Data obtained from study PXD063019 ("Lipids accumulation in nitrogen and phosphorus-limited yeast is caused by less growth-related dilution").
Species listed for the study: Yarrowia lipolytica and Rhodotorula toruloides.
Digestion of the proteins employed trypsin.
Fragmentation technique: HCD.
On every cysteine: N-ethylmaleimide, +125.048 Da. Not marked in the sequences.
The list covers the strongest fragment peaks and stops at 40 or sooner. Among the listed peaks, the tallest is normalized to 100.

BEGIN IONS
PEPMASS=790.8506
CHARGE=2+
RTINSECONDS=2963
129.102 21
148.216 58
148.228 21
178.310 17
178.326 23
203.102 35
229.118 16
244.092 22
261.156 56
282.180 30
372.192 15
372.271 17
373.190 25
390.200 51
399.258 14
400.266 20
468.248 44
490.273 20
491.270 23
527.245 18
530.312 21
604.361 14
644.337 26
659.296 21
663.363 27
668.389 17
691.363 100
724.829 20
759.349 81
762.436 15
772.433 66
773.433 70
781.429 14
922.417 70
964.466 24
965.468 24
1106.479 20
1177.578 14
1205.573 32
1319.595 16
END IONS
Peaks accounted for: 659.296 y(6); 759.349 b(7); 922.417 b(8) +Y; 1106.479 b(10) +PS; 1205.573 b(11) +V; 1319.595 b(12) +N; 724.829 b(13)(2+) +E; 244.092 y(2)-H2O; 527.245 internal-PSVNE
Leading candidate: REGGPFDYPSVNEN (prob. 90%)
Modifications: none
Chemical formula: C68H97N19O25
Share of listed intensity explained: 24%
Bonds covered: 6 of 13
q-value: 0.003
Residues the ladder does not order: R1-D7, P9-S10